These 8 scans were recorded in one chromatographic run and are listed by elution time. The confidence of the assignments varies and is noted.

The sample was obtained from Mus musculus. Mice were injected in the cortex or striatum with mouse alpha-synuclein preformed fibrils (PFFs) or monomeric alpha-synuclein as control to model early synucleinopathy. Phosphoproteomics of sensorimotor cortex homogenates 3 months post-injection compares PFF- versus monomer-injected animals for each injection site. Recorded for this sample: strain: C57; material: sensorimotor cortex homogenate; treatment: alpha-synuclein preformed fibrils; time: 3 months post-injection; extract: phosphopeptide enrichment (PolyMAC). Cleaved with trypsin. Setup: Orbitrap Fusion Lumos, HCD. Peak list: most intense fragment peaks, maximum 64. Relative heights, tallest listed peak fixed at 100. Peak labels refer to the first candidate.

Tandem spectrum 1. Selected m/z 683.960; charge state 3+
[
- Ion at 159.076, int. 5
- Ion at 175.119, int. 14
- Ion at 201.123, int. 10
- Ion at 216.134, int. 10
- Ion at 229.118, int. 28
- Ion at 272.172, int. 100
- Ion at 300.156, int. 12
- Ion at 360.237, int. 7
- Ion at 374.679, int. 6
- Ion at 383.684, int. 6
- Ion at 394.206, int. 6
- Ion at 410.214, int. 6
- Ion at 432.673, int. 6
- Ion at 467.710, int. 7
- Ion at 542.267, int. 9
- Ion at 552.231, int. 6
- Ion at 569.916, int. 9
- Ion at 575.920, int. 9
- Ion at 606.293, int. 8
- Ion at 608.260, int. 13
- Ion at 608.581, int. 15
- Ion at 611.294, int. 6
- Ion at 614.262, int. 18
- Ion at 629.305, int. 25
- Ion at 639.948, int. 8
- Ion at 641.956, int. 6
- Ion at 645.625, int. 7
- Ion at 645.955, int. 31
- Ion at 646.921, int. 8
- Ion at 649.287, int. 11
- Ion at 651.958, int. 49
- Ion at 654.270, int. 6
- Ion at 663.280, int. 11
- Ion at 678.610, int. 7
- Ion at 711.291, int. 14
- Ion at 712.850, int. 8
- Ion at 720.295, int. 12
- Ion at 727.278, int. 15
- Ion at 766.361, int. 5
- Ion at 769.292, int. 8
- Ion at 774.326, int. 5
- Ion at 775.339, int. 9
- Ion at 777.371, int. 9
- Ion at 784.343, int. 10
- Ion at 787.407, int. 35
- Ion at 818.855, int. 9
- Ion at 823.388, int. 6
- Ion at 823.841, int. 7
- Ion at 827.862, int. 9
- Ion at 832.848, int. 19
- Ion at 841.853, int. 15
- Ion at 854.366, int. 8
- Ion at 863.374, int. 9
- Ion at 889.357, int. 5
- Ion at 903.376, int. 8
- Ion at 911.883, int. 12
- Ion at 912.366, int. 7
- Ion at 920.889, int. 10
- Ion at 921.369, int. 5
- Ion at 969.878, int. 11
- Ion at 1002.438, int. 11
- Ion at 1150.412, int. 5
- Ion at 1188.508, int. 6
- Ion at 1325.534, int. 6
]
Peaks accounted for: y(1) 175.12, y(3) 360.24, y(7) 787.41, y(7)^2 394.21, y(11)^2 606.29, y(13)^2 712.85, y(14)^2 777.37
Ranking:
#1 S(+79.97)NSQENVEASHPSQDGKR (prob. 75%)
#2 SNS(+79.97)QENVEASHPSQDGKR (prob. 15%)
Localization is not certain.

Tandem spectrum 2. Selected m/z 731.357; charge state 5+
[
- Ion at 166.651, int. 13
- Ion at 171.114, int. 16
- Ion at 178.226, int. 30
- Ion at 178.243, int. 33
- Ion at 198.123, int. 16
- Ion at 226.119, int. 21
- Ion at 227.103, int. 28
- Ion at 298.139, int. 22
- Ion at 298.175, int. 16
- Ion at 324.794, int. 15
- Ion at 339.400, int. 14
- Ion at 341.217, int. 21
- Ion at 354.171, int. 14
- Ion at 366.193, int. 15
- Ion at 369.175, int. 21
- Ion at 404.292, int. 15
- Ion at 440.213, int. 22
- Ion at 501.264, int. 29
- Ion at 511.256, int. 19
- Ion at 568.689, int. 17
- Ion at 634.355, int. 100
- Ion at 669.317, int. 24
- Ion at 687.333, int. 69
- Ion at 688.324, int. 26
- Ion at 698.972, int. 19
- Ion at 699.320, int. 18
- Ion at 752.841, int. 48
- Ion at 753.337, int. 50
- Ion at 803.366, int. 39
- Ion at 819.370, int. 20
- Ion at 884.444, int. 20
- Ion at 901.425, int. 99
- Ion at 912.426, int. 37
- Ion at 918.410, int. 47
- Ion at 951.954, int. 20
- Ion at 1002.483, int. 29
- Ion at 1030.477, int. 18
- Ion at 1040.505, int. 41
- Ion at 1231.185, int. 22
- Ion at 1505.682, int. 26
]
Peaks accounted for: y(8) 918.41, y(14)^2 752.84, y(15)^2 803.37, y(17)^2 901.43, y(18)^2 951.95, y(19)^2 1002.48, b(6) 687.33, b(8) 912.43, b(9) 1040.51, b(12)^2 669.32, b(4)-NH3 440.21, a(8) 884.44, internal AV 171.11, internal PQ-CO 198.12, internal PQ 226.12, internal PE 227.10, internal PEA 298.14, internal TPV 298.18, internal PEAA 369.18, y(14)^2 M+1 753.34
Ranking:
#1 KAQEETPQQPEAAAAVTTPVTPAGHSHPETNSNEK (prob. 90%)
Modified residues: none; Chemical formula: C153H242N46O58

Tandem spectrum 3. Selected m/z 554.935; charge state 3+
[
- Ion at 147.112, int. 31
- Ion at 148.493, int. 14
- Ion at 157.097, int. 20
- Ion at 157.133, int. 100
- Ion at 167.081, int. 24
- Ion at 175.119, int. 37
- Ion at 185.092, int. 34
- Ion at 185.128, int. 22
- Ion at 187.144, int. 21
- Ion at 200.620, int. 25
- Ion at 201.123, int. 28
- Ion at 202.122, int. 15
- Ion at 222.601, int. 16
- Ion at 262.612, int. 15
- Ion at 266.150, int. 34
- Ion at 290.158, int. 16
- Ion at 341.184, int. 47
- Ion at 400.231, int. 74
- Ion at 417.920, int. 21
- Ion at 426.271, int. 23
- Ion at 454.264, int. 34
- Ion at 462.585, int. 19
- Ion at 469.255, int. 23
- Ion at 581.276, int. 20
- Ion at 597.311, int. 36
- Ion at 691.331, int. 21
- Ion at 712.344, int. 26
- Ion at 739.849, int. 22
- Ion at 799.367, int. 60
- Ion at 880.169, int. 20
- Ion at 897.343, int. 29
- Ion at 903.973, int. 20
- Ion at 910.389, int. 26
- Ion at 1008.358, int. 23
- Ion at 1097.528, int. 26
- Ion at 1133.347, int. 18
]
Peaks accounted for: y(1) 175.12, y(3) 400.23, y(3)^2 200.62, y(7) 897.34, y(13)^2 739.85, b(2) 185.13, y(4)-H3PO4 469.26, y(5)-H3PO4 597.31, y(6)-H3PO4 712.34, y(7)-H3PO4 799.37, y(10)-H3PO4 1097.53, a(2) 157.13, internal VG 157.10, internal PS-H2O 167.08, internal PS 185.09, internal PSVG 341.18, internal PSVGL 454.26
Ranking:
#1 ALPSVGLQSDQS(+79.97)PQR (prob. 99%)
Modified residues: phosphorylation on S12; Chemical formula: C66H112N21O27P

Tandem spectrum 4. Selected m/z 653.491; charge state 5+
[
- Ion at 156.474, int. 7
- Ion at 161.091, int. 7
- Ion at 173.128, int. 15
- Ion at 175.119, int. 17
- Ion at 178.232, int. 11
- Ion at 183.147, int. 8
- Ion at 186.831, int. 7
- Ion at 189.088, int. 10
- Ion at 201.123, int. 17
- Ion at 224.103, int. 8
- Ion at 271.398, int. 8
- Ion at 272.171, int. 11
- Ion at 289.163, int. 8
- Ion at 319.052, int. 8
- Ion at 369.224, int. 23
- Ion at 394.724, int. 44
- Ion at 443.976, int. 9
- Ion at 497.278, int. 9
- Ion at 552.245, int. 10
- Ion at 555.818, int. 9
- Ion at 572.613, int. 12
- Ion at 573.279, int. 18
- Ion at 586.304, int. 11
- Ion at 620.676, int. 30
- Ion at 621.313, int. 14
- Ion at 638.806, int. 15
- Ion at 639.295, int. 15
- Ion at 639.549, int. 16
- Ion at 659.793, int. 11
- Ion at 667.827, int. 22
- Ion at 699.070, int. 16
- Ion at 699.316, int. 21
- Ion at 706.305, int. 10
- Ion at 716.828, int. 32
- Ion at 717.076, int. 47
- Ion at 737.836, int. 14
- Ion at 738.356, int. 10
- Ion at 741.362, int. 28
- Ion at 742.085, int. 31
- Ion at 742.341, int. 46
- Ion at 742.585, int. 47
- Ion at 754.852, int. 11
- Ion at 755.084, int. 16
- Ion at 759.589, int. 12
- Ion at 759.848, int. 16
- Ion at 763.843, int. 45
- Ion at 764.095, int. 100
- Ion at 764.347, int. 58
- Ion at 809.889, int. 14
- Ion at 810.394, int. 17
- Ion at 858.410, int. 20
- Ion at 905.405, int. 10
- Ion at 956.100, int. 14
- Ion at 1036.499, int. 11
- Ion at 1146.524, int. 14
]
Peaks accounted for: y(1) 175.12, y(6)^2 394.72, y(11)^2 667.83, y(12)^2 741.36, y(13)^2 809.89, y(14)^2 858.41, y(14)^3 572.61, b(2) 201.12, a(2) 173.13, y(13)^2 M+1 810.39
Ranking:
#1 ISTAS(+79.97)GDGRHYC(+57.02)YPHFTC(+57.02)AVDTENIRR (prob. 40%)
#2 IST(+79.97)ASGDGRHYC(+57.02)YPHFTC(+57.02)AVDTENIRR (prob. 25%)
#3 ISTASGDGRHY(+79.97)C(+57.02)YPHFTC(+57.02)AVDTENIRR (prob. 15%)
#4 ISTASGDGRHYC(+57.02)Y(+79.97)PHFTC(+57.02)AVDTENIRR (prob. 5%)
Localization is not certain.

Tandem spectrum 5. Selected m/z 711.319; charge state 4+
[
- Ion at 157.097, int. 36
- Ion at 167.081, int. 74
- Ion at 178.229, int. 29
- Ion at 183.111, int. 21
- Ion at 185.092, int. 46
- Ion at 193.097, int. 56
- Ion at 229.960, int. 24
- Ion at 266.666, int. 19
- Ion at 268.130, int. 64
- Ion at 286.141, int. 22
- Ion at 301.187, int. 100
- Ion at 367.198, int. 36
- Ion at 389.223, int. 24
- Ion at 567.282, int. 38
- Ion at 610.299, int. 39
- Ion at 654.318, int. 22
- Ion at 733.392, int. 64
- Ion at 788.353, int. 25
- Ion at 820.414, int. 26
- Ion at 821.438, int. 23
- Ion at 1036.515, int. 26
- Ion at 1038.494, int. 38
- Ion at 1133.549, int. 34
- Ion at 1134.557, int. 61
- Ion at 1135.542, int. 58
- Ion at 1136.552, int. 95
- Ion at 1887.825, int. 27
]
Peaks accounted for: y(3) 301.19, y(7) 733.39, y(7)^2 367.20, y(8) 820.41, y(10) 1036.52, y(11) 1133.55, y(11)^2 567.28, internal PST-H2O 268.13, internal PST 286.14
Ranking:
#1 GY(+79.97)SYFTGSSPPLSPSTPSESPTFSPGK (prob. 15%)
#2 GYSY(+79.97)FTGSSPPLSPSTPSESPTFSPGK (prob. 15%)
#3 GYSYFTGSS(+79.97)PPLSPSTPSESPTFSPGK (prob. 10%)
#4 GYSYFTGSSPPLS(+79.97)PSTPSESPTFSPGK (prob. 10%)
Localization is not certain.

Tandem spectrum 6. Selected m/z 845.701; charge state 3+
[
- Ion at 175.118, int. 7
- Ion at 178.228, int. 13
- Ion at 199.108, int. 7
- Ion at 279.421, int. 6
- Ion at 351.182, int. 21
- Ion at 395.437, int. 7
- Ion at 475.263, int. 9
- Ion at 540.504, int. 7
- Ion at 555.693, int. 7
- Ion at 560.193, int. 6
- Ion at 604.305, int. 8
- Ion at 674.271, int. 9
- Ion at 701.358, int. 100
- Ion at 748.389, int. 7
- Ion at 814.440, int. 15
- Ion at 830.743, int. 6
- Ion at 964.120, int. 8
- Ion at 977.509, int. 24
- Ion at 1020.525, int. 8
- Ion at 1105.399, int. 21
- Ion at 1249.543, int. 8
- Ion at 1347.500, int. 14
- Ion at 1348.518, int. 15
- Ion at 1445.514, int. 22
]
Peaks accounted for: y(1) 175.12, y(4) 475.26, y(5) 604.31, y(6) 701.36, y(6)^2 351.18, y(7) 814.44, y(8) 977.51, b(12) 1445.51, b(10)-H3PO4 1105.40, b(12)-H3PO4^2 674.27
Ranking:
#1 (-17.03)-QNS(+79.97)ATERADS(+79.97)IEIYIPEAQTR (prob. 45%)
#2 (-17.03)-QNS(+79.97)AT(+79.97)ERADSIEIYIPEAQTR (prob. 25%)
#3 (-17.03)-QNSAT(+79.97)ERADS(+79.97)IEIYIPEAQTR (prob. 20%)
Localization is not certain.

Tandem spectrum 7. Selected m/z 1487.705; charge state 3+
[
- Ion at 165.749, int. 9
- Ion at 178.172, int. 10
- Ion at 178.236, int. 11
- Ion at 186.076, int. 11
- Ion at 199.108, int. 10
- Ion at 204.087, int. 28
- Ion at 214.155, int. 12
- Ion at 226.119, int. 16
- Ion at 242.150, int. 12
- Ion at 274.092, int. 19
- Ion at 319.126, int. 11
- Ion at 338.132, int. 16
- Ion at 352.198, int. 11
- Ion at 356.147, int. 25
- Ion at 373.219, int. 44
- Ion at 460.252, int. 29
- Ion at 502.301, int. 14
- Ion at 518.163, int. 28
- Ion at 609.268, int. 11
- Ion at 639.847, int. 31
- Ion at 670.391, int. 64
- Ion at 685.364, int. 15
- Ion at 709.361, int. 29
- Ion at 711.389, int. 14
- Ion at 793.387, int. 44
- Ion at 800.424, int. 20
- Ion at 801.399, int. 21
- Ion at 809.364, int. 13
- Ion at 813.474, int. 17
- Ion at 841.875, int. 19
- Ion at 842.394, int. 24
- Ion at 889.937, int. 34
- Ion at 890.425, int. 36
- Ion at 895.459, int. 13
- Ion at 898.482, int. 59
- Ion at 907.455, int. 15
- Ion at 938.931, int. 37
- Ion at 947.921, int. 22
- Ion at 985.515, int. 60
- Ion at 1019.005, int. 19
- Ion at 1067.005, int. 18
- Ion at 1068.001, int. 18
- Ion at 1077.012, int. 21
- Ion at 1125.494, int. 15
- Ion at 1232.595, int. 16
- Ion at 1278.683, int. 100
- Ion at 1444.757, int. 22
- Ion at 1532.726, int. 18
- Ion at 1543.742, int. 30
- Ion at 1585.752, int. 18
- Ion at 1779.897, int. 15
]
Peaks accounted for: y(3) 373.22, y(4) 460.25, y(6) 670.39, y(8) 898.48, y(9) 985.52, y(12) 1278.68, y(12)^2 639.85, b(2) 242.15, y(14)-H3PO4 1444.76, a(2) 214.16, internal PEE 356.15
Ranking:
#1 QLT(+79.97)AC(+57.02)PELPHNVQEILGLAQPEEPSSPS(+79.97)PPVSPMPLSPTR (prob. 25%)
#2 QLTAC(+57.02)PELPHNVQEILGLAQPEEPSS(+79.97)PS(+79.97)PPVSPMPLSPTR (prob. 20%)
#3 QLTAC(+57.02)PELPHNVQEILGLAQPEEPS(+79.97)SPS(+79.97)PPVSPMPLSPTR (prob. 5%)
#4 QLT(+79.97)AC(+57.02)PELPHNVQEILGLAQPEEPSS(+79.97)PSPPVSPMPLSPTR (prob. 5%)
Localization is not certain.

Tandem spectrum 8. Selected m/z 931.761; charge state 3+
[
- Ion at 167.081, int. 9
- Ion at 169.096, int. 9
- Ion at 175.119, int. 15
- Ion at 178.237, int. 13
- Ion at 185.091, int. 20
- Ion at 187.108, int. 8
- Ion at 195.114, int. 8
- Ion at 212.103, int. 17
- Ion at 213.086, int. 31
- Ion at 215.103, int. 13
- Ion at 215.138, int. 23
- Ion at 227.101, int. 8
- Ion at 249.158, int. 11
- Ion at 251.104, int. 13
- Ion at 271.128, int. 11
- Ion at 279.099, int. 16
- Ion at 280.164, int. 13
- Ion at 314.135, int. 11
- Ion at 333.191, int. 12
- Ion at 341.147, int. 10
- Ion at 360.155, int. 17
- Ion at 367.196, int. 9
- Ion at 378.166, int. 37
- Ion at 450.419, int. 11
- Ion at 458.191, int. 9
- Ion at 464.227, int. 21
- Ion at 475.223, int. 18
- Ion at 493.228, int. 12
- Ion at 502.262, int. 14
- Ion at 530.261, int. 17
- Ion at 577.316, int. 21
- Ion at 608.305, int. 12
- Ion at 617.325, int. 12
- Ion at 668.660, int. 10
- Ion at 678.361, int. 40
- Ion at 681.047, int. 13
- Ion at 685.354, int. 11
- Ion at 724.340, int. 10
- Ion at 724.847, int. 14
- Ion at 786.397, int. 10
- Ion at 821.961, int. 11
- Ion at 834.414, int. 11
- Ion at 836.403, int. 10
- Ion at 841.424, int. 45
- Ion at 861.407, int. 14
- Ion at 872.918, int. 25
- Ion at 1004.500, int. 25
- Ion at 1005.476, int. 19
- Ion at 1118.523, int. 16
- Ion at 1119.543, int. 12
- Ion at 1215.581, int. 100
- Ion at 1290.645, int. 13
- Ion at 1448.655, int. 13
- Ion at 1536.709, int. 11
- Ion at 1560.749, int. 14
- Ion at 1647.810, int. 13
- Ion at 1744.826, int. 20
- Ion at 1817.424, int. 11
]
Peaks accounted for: y(1) 175.12, y(3) 333.19, y(4) 464.23, y(5) 577.32, y(6) 678.36, y(7) 841.42, y(8) 1004.50, y(9) 1118.52, y(10) 1215.58, y(10)^2 608.31, b(2) 215.10, b(3) 378.17, y(12)-H3PO4^2 724.34, y(13)-H3PO4 1560.75, y(14)-H3PO4 1647.81, y(15)-H3PO4 1744.83, y(15)-H3PO4^2 872.92, b(3)-H2O 360.16, a(2) 187.11, internal PS-H2O 167.08, internal PS 185.09, internal PN 212.10, internal PD 213.09, internal LT 215.14, internal DY-CO 251.10, internal DY 279.10, internal TPD 314.14, internal DYLT 493.23, y(12)-H3PO4^2 M+1 724.85
Ranking:
#1 VDYLTPDFPSLS(+79.97)YPNYYTLMTGR (prob. 90%)
#2 VDYLTPDFPS(+79.97)LSYPNYYTLMTGR (prob. 10%)
Localization is not certain.
Modified residues: phosphorylation on S12; Chemical formula: C126H182N27O41PS